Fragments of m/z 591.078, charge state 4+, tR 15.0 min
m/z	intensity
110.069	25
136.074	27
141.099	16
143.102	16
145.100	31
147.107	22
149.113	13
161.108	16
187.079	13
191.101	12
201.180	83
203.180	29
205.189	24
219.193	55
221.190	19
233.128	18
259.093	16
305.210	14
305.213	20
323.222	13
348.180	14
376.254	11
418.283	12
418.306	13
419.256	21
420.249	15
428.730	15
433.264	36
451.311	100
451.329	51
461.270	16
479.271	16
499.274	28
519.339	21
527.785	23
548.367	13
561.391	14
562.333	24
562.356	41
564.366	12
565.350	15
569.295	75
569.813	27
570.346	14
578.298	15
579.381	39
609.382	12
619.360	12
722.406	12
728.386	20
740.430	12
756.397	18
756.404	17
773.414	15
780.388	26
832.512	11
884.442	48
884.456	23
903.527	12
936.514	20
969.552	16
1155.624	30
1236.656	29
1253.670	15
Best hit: [iTRAQ8plex]-QHGEQLGTVVSDNLQK[iTRAQ8plex] - 0.99
Modified residues: an iTRAQ 8-plex tag on the N-terminus and an iTRAQ 8-plex tag on K16; Elemental formula: C87[13C]14H169N29[15N]2O33; Share of listed intensity explained: 35%; Backbone bonds with an ion: 9 of 15; Source protein: YbaK/aminoacyl-tRNA synthetase-associated domain-containing protein (Ahy_A08g038282, A0A445BT29); Residues: 274-289; Residues the ladder does not order: H2-E4, V9-S11, D12-L14
Interpreted peaks: imm H at 110.069, cleaved tag at 305.213, b1 at 433.264, y1 at 451.311, y5^2 at 461.270, b6^2 at 499.274, b7^2 at 527.785, y2-NH3 at 562.356, b8-H2O^2 at 569.295, b8^2 at 578.298, y2 at 579.381, b4 at 756.397, b5 at 884.456, y5-H2O at 903.527, b8 at 1155.624, b9-H2O at 1236.656

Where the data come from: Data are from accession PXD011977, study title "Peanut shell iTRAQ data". The sample is from Arachis hypogaea. Sample conditions: run type: fraction series; material: shell; extract: high-pH reversed-phase peptide fraction; itraq channels: mixed treatment conditions. Digestion protease: trypsin. Spectra from TripleTOF 5600.